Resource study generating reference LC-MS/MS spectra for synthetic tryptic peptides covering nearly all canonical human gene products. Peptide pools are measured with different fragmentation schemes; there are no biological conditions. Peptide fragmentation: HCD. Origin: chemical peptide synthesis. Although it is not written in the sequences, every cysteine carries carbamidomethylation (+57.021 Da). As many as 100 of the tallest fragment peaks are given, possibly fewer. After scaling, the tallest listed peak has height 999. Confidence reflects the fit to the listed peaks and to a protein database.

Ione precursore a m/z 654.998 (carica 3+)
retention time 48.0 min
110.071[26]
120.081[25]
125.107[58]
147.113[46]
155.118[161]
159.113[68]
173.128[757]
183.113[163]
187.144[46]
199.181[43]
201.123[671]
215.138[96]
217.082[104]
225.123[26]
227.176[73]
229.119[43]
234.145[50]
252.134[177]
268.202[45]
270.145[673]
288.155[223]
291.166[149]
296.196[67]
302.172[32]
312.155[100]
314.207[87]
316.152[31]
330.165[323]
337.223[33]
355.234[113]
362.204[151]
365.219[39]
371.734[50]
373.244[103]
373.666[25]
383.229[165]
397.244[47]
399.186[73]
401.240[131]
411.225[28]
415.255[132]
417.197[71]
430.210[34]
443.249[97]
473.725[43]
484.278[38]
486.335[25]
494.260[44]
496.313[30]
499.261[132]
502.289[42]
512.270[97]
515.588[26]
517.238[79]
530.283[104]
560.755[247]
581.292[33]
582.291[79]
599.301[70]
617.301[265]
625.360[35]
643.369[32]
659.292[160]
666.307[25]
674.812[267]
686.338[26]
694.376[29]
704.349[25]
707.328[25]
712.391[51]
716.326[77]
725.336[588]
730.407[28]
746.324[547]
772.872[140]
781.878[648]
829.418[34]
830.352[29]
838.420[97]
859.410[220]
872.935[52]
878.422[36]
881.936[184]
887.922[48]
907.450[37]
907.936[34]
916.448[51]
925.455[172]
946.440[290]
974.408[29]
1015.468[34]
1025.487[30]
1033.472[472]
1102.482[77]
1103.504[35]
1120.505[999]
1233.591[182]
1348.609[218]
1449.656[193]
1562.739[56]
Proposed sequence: LSSILTDISSSLSCHAGSK
Estimated confidence: 0.99
PTMs: only the fixed ones; Molecular formula: C81H139N23O31S; Calculated monoisotopic mass: 1961.9728 Da; Explained intensity: 84%; Bond coverage: 18 of 18; Measured neutral mass: 1961.972 Da; Residues the ladder does not order: none
Marked peaks: 110.071 imm H, 147.113 y1, 173.128 a2, 183.113 b2-H2O, 187.144 LT-CO internal, 199.181 IL-CO internal, 201.123 b2, 215.138 LT internal, 217.082 TD internal, 227.176 IL internal, 229.119 DI internal, 234.145 y2, 270.145 b3-H2O, 288.155 b3, 291.166 y3, 296.196 SIL-H2O internal, 312.155 LTD-H2O internal, 314.207 SIL internal, 316.152 DIS internal, 330.165 LTD internal, 362.204 y4, 373.244 a4, 373.666 y7 2+, 383.229 b4-H2O, 401.240 b4, 415.255 SILT internal, 417.197 TDIS internal, 430.210 y8 2+, 443.249 ILTD internal, 473.725 y9 2+, 496.313 b5-H2O, 499.261 y5, 517.238 y10 2+, 560.755 y11 2+, 617.301 y12 2+, 659.292 y6, 674.812 y13 2+, 712.391 b7-H2O, 716.326 y14-H2O 2+, 725.336 y14 2+, 746.324 y7, 772.872 y15-H2O 2+, 781.878 y15 2+, 829.418 y16-H2O 2+, 838.420 y16 2+, 859.410 y8, 872.935 y17-H2O 2+, 881.936 y17 2+, 916.448 y18-H2O 2+, 925.455 y18 2+, 946.440 y9, 1015.468 y10-H2O, 1033.472 y10, 1120.505 y11, 1233.591 y12, 1348.609 y13, 1449.656 y14, 1562.739 y15